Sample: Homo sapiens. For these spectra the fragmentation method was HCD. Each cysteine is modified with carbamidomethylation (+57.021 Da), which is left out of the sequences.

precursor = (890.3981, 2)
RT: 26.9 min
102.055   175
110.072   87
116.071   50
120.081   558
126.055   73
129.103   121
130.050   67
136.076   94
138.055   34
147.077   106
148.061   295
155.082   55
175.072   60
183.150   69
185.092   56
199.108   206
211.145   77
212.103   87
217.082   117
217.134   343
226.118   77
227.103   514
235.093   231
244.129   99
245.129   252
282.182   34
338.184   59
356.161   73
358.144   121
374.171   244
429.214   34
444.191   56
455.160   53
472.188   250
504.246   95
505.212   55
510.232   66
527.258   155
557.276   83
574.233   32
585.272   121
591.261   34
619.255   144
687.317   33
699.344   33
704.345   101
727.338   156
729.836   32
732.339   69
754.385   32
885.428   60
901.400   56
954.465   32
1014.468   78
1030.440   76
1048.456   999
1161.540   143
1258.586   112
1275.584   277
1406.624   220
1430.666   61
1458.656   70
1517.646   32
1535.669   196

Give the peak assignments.
148.061: y1 +E
235.093: y2 +S
1048.456: y10
1161.540: y11 +I
1275.584: y12 +N
1406.624: y13 +M
1535.669: y14 +E
245.129: b2 +FP
374.171: b3 +E
505.212: b4 +M
619.255: b5 +N
732.339: b6 +I
1258.586: b11
729.836: b13++ +AE
130.050: y1-H2O
217.082: y2-H2O
1030.440: y10-H2O
1517.646: y14-H2O
356.161: b3-H2O
217.134: a2
591.261: a5
704.345: a6
147.077: internal SS-CO
175.072: internal SS
183.150: internal IP-CO
199.108: internal PE-CO
211.145: internal IP
227.103: internal PE
358.144: internal PEM
472.188: internal PEMN
527.258: internal PRTGD
585.272: internal PEMNI
102.055: Imm-E
120.081: Imm-F

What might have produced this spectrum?
#1 FPEMNIPRTGDAESSE [secure, 99%]